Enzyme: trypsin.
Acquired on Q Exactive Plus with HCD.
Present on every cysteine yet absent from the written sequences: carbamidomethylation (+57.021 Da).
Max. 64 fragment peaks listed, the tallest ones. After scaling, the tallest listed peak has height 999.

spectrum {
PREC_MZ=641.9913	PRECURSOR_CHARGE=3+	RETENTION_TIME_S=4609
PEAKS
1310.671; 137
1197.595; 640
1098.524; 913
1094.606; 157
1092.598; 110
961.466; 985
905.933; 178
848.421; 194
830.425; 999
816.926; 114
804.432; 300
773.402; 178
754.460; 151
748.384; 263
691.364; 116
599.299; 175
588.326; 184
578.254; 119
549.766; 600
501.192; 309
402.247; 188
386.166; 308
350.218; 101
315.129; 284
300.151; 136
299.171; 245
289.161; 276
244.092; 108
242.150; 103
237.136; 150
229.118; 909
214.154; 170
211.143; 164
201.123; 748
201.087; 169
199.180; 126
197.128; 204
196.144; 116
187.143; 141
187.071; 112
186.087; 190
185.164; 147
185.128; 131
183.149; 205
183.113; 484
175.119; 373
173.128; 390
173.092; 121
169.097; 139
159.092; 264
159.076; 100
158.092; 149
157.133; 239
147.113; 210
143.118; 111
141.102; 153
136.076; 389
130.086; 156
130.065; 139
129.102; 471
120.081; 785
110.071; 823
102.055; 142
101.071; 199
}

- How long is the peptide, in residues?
  18 residues long.

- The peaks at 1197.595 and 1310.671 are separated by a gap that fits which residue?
  gap=113.076; residue=leucine or isoleucine (L/I); residue mass=113.084

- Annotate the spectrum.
  175.119 y1; 289.161 y3; 402.247 y4; 588.326 y5; 773.402 y7; 830.425 y8; 961.466 y9; 1098.524 y10; 549.766 y10++; 1197.595 y11; 599.299 y11++; 1310.671 y12; 691.364 y13++; 748.384 y14++; 848.421 y16++; 905.933 y17++; 229.118 b2; 300.151 b3; 158.092 y1-NH3; 201.123 a2; 157.133 internal AI-CO; 159.076 internal DA-CO; 173.092 internal AE-CO; 185.128 internal AI; 186.087 internal NA; 187.071 internal DA; 201.087 internal AE; 237.136 internal VH; 244.092 internal EN; 299.171 internal NAI; 315.129 internal AEN; 350.218 internal IVH; 386.166 internal AENA; 101.071 imm Q; 102.055 imm E; 110.071 imm H; 159.092 imm W

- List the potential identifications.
  LDAENAIVHMGGQWLGGR
Estimated confidence: near certain

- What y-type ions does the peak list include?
  y1, y3, y4, y5, y7, y8, y9, y10, y11, y12, y13, y14, y16 and y17.

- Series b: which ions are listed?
  b2 and b3.